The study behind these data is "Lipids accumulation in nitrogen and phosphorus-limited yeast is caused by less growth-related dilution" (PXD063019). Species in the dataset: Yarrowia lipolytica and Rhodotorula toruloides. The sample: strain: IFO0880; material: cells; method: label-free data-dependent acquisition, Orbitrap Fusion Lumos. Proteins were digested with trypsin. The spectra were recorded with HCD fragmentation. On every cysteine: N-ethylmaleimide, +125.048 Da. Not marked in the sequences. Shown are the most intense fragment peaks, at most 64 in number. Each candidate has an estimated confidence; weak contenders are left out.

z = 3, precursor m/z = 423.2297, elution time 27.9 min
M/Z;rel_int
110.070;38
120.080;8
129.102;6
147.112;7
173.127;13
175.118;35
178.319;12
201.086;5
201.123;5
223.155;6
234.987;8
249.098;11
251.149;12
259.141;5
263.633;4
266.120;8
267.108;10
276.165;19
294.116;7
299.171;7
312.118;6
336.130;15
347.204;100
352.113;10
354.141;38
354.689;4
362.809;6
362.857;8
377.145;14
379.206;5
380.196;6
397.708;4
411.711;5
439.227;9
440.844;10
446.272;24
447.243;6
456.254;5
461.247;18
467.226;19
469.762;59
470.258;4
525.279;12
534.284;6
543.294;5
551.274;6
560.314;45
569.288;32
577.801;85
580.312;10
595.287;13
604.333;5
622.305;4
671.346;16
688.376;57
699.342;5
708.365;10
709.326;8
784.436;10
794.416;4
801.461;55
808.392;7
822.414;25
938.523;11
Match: LSEHLQNVATR
ID confidence: almost certain
Formula: C53H90N18O18; Calculated mass: 1266.6680 Da; Precursor error: -0.6 ppm; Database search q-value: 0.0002
Annotation: 110.070 (Imm-H) | 173.127 (a2) | 175.118 (y1) | 201.123 (b2) | 223.155 (int(HL-CO)) | 249.098 (int(EH-H2O)) | 251.149 (int(HL)) | 259.141 (y2-NH3) | 267.108 (int(EH)) | 276.165 (y2) | 336.130 (int(SEH-H2O)) | 347.204 (y3) | 354.141 (int(SEH)) | 354.689 (b6(2+)) | 380.196 (int(EHL)) | 411.711 (b7(2+)) | 439.227 (a4) | 446.272 (y4) | 461.247 (b8(2+)) | 467.226 (b4) | 469.762 (y8(2+)) | 525.279 (y9-H2O(2+)) | 534.284 (y9(2+)) | 543.294 (y5-NH3) | 560.314 (y5) | 569.288 (y10-NH3(2+)) | 577.801 (y10(2+)) | 580.312 (b5) | 671.346 (y6-NH3) | 688.376 (y6) | 708.365 (b6) | 784.436 (y7-NH3) | 794.416 (a7) | 801.461 (y7) | 822.414 (b7) | 938.523 (y8)